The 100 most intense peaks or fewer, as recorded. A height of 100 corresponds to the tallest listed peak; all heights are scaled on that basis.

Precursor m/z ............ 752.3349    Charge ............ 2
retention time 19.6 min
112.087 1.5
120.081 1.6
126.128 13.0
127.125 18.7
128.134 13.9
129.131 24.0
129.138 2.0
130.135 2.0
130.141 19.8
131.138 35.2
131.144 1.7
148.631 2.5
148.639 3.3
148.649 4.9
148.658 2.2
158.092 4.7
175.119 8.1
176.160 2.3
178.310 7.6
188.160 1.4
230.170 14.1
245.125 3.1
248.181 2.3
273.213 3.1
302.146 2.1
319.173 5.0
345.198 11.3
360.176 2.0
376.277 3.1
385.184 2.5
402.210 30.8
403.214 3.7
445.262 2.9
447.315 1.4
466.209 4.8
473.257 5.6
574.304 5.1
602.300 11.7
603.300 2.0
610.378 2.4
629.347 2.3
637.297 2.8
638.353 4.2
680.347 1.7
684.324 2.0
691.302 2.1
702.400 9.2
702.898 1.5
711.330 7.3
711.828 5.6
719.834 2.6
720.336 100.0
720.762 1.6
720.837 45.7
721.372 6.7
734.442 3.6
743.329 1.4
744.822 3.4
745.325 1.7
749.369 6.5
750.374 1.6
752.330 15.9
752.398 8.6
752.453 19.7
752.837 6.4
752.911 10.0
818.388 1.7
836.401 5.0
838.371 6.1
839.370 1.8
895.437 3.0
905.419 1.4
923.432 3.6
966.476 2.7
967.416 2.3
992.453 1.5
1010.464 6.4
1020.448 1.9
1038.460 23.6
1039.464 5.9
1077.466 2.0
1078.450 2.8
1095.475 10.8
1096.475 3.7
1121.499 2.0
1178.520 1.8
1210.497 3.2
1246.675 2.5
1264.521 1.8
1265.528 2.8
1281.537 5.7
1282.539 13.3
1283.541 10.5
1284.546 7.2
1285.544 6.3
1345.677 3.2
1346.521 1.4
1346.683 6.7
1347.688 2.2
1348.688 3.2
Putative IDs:
1. (+229.16)-DQEFSSDM(+15.99)GSR, probability 99%
Chemical formula: C57[13C]4H95N16[15N]O25S
Mass error: +2.8 ppm
Cleavages seen: 9 of 10
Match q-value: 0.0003
Annotated peaks: 175.12 (y1), 319.17 (y3), 466.21 (y4), 345.20 (b1), 473.26 (b2), 602.30 (b3), 749.37 (b4), 836.40 (b5), 923.43 (b6), 1038.46 (b7), 158.09 (y1-NH3), 245.13 (y2-NH3), 302.15 (y3-NH3), 402.21 (y4-CH4SO), 691.30 (y7-CH4SO), 838.37 (y8-CH4SO), 967.42 (y9-CH4SO), 1095.48 (y10-CH4SO), 818.39 (b5-H2O), 905.42 (b6-H2O), 1020.45 (b7-H2O), 1121.50 (b8-CH4SO), 1178.52 (b9-CH4SO), 445.26 (a2), 574.30 (a3), 721.37 (a4), 895.44 (a6), 1010.46 (a7), 720.34 (precursor-CH4SO^2), 743.33 (precursor-H2O^2), 752.33 (precursor^2), 112.09 (immonium R-NH3), 120.08 (immonium F), 230.17 (intact tag), 126.13 (tag reporter), 127.13 (tag reporter), 128.13 (tag reporter), 129.13 (tag reporter), 129.14 (tag reporter), 130.14 (tag reporter), 130.14 (tag reporter), 131.14 (tag reporter), 131.14 (tag reporter), 403.21 (y4-CH4SO iso1), 603.30 (b3 iso1), 720.84 (precursor-CH4SO^2 iso1), 750.37 (b4 iso1), 752.84 (precursor^2 iso1), 839.37 (y8-CH4SO iso1), 1039.46 (b7 iso1), 1096.48 (y10-CH4SO iso1)

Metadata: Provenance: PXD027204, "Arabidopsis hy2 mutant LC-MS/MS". The biological material was derived from Arabidopsis thaliana. Conditions of this sample: strain: Col-4; material: seedlings; genotype: wild type; medium: half-strength Murashige and Skoog, 1% sucrose, agar; fraction: 5. The sample was digested using trypsin. Which instrument and fragmentation? Orbitrap Fusion Lumos and HCD.